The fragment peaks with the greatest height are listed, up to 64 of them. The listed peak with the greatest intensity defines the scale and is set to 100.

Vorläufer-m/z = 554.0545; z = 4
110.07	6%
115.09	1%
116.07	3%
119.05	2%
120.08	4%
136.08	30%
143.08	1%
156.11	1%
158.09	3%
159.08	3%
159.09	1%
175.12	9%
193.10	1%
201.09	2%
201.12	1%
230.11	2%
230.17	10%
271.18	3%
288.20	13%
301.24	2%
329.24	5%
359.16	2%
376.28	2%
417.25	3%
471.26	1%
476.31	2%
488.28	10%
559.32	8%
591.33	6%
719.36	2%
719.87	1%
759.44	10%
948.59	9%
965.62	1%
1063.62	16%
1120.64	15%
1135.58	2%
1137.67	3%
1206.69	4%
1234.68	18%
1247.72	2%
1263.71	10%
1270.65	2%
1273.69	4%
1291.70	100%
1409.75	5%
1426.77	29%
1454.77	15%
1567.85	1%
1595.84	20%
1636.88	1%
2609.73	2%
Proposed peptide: (tmt)-VFDK(tmt)DGNGYISAAELR, 99%
Modified residues: a TMT 6/10/11-plex tag on the N-terminus and a TMT 6/10/11-plex tag on K4
Theoretical neutral mass: 2212.1894 Da
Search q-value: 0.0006
Species: Homo sapiens
Measured neutral mass: 2212.189 Da
Stretches of unproven order: none
Ion assignments: b8 (1291.70); immonium Y (136.08); a9 (1426.77); b7 (1234.68); b5 (1063.62); b9 (1454.77); b6 (1120.64); y2 (288.20); y4 (488.28); a8 (1263.71); cleaved tag (230.17); y7 (759.44); b4 (948.59); y1 (175.12); y5 (559.32); b3 (591.33); b1 (329.24); b8-H2O (1273.69); a7 (1206.69); immonium F (120.08); y2-NH3 (271.18); internal SA (159.08); y3 (417.25); y1-NH3 (158.09); internal SAAE (359.16); internal AE (201.09); b2 (476.31); a1 (301.24); internal SAA (230.11); internal AA (143.08); internal AA-CO (115.09); internal IS (201.12); y4-NH3 (471.26); b10 (1567.85); b11-H2O (1636.88)

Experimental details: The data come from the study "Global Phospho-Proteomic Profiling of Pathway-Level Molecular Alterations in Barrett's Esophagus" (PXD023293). The sample was obtained from Homo sapiens. Proteolysis was carried out with trypsin. What were the spectra measured on? Q Exactive HF-X. Charge deconvolution was applied to those fragments whose charge was readable.